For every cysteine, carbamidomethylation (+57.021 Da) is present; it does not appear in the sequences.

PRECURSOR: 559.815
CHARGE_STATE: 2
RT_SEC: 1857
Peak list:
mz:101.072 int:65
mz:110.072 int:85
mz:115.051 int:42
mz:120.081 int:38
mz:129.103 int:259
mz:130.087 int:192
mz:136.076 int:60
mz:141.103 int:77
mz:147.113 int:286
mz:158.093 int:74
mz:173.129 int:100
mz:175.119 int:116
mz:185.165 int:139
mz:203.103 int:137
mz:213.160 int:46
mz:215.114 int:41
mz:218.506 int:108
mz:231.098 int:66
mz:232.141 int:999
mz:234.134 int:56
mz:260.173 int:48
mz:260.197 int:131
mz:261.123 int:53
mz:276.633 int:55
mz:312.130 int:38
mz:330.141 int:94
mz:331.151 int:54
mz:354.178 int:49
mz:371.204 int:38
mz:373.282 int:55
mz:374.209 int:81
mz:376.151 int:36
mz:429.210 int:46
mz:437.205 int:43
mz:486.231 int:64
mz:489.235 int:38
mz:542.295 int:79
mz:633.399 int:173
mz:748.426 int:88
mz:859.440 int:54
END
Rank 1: K[+114.0429]QDPYLLK
Reliability: 99%
PTMs: a diglycine remnant of ubiquitin on K1 | Monoisotopic mass: 1117.6132 Da | Explained intensity: 39% | Bonds covered: 5 of 7 | Source protein: Transducin beta-like protein 2 (TBL2, Q9Y4P3) | Measured neutral mass: 1117.615 Da | Order not shown by the fragments: K1-Q2, P4-Y5
Fragment assignments:
- y1, 147.113
- y2, 260.197
- y3, 373.282
- y5, 633.399
- y6, 748.426
- b2, 371.204
- b3, 486.231
- b6, 859.440
- y1-18, 129.103
- y1-17, 130.087
- b2-17, 354.178
- internal PYL, 374.209
- internal DPY, 376.151
- internal DPYL, 489.235
- immonium Q, 101.072
- immonium Y, 136.076

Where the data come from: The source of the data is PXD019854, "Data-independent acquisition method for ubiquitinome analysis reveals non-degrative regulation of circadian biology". The sample material stems from Homo sapiens. Experimental condition: strain: U2OS; material: cells; treatment: MG132 (proteasome inhibitor); dose: 10 µM; time: 4 h; medium: DMEM with 10% fetal bovine serum; extract: diGly (K-ε-GG) antibody enrichment; fraction: pool P1. Cleaved with trypsin. Acquisition: HCD on Q Exactive.